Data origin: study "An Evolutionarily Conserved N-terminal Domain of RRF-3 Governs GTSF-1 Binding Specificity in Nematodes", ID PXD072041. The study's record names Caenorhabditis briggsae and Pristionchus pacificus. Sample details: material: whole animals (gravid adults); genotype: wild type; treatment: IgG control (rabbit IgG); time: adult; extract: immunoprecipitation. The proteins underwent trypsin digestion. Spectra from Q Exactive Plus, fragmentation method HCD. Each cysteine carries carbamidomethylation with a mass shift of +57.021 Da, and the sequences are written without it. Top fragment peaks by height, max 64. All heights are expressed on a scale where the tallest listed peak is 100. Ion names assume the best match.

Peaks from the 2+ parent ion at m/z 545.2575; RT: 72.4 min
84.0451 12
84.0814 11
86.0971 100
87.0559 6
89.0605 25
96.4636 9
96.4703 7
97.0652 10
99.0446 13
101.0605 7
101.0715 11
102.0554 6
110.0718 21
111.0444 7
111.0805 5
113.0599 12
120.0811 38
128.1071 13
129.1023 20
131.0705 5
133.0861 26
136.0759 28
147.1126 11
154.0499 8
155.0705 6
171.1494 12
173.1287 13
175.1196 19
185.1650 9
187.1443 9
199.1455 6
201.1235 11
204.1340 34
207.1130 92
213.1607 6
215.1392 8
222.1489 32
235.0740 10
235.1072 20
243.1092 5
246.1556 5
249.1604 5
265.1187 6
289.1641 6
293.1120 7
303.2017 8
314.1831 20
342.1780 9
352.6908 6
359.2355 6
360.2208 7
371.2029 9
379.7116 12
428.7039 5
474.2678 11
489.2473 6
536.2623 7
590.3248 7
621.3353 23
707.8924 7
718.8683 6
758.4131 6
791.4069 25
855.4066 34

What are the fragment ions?
ion	m/z
y1	175.1196
y2	246.1556
y3	359.2355
y4	474.2678
y5	621.3353
y7	855.4066
b2	235.1072
y7-CH4SO	791.4069
a2	207.1130
imm(L/I)	86.0971
imm(F)	120.0811

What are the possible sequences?
SFSM(ox)FDLAR (0.99)

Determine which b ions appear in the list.
b2.